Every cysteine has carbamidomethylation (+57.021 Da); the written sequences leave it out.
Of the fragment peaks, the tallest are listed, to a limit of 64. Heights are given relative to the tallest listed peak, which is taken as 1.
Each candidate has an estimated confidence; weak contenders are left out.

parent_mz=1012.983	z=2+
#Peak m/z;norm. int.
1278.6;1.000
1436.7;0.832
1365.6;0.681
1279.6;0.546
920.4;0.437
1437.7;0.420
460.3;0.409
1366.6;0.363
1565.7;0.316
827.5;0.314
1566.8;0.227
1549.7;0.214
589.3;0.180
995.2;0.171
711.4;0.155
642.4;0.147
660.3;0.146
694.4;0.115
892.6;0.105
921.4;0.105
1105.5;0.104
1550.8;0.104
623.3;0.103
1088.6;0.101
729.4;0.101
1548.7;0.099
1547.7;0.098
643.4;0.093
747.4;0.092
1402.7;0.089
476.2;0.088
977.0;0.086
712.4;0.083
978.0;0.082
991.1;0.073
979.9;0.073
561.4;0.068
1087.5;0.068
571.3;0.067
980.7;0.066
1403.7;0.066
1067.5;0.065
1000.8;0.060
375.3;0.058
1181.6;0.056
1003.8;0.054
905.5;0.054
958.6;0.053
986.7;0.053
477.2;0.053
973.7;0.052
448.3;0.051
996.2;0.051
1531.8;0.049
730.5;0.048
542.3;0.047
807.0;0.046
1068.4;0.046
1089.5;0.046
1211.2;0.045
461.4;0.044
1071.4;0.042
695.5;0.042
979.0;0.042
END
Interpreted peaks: 448.3 is a(4), 460.3 is y(4), 461.4 is y(4) isotope, 476.2 is b(4), 561.4 is a(5), 571.3 is b(5)-H2O, 589.3 is b(5), 623.3 is y(5), 642.4 is b(6)-H2O, 660.3 is b(6), 694.4 is y(6), 695.5 is y(6) isotope, 729.4 is b(7)-H2O, 747.4 is b(7), 827.5 is b(8)-NH3, 920.4 is y(8), 921.4 is y(8) isotope, 958.6 is b(9), 1067.5 is y(9), 1068.4 is y(9) isotope, 1087.5 is b(10)-H2O, 1105.5 is b(10), 1181.6 is y(10), 1278.6 is y(11), 1279.6 is y(11) isotope, 1365.6 is y(12), 1366.6 is y(12) isotope, 1402.7 is b(13), 1403.7 is b(13) isotope, 1436.7 is y(13), 1437.7 is y(13) isotope, 1531.8 is y(14)-H2O, 1547.7 is b(14)-H2O, 1548.7 is b(14)-H2O isotope, 1549.7 is y(14), 1550.8 is y(14) isotope, 1565.7 is b(14), 1566.8 is b(14) isotope
What it could be:
- TPNYIASPNFPEAYPSEK (prob. 0.99)
Elemental formula: C93H133N21O30; Calculated mass: 2023.9527 Da; Backbone bonds with an ion: 10 of 17; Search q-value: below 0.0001; Measured neutral mass: 2023.951 Da; Residues the ladder does not order: T1-Y4, P11-E12, P15-K18

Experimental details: Species: Magallana gigas. Digested with trypsin. MS2 resolution: low (0.5 m/z tolerance).